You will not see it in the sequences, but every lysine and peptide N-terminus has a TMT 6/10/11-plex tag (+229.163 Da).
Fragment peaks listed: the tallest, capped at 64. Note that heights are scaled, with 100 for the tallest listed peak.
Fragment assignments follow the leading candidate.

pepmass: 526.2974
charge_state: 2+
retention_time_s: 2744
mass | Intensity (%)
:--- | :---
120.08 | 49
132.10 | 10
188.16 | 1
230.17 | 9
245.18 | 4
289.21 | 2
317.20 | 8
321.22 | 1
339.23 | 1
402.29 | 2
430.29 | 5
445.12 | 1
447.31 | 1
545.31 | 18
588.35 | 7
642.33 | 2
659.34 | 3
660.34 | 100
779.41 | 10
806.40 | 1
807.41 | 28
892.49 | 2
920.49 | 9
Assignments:
ion	m/z
y1	132.10
y2	245.18
b1	317.20
b2	430.29
b3	545.31
b4	660.34
b5	807.41
b6	920.49
b4-H2O	642.33
a1	289.21
a2	402.29
a5	779.41
immonium F	120.08
cleaved tag	230.17
Match: SLDDFLL (prob. 80%) or SLDDFLI (prob. 10%)
Mass alone cannot separate the I and L versions.

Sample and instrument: TMT-labelled peptides; LC-MS/MS with Top10 HCD, isolation window 2, stepped collision energy 45, 60 min gradient. The proteins were cleaved with trypsin. The fragments were produced by HCD.